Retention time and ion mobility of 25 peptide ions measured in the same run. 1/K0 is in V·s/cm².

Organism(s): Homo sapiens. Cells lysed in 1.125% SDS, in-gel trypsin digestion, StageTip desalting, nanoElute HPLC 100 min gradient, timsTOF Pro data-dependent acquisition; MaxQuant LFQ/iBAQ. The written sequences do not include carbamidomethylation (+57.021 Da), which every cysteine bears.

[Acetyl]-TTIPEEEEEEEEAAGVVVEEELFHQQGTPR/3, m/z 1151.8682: 87.0 min, 1/K0 1.284
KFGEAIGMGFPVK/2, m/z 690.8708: 57.7 min, 1/K0 0.970
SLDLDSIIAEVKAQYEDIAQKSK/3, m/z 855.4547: 91.7 min, 1/K0 1.093
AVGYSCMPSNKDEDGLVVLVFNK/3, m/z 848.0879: 76.6 min, 1/K0 1.078
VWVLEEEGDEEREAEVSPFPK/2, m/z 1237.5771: 71.3 min, 1/K0 1.406
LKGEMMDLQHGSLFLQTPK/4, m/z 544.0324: 65.1 min, 1/K0 0.822
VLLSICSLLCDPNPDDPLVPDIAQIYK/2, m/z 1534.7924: 95.0 min, 1/K0 1.441
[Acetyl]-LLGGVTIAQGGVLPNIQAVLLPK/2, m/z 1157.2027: 95.2 min, 1/K0 1.286
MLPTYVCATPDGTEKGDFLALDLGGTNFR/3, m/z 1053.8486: 84.5 min, 1/K0 1.082
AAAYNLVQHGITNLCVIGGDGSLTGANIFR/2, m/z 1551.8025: 85.5 min, 1/K0 1.495
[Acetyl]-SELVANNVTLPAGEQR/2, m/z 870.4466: 58.3 min, 1/K0 1.054
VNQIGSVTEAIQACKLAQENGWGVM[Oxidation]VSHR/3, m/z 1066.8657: 75.4 min, 1/K0 1.249
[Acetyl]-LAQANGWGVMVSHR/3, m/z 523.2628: 57.2 min, 1/K0 0.813
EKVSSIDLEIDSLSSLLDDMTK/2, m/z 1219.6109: 93.7 min, 1/K0 1.325
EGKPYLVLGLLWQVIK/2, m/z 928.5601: 93.5 min, 1/K0 1.145
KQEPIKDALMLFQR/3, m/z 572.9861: 66.9 min, 1/K0 0.853
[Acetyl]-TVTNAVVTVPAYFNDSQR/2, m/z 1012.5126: 74.2 min, 1/K0 1.161
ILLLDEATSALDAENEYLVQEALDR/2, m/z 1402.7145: 94.7 min, 1/K0 1.425
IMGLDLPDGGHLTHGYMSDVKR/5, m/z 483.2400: 63.5 min, 1/K0 0.815
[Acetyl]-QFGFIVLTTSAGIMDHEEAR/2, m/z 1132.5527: 90.2 min, 1/K0 1.350
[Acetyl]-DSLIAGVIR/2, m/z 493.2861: 65.2 min, 1/K0 0.829
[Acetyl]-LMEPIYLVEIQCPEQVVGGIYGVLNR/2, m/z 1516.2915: 95.3 min, 1/K0 1.462
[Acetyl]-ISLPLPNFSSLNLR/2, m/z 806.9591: 91.6 min, 1/K0 1.036
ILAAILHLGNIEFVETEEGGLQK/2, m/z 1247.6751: 86.0 min, 1/K0 1.378
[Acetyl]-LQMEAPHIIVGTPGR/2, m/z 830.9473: 66.2 min, 1/K0 1.062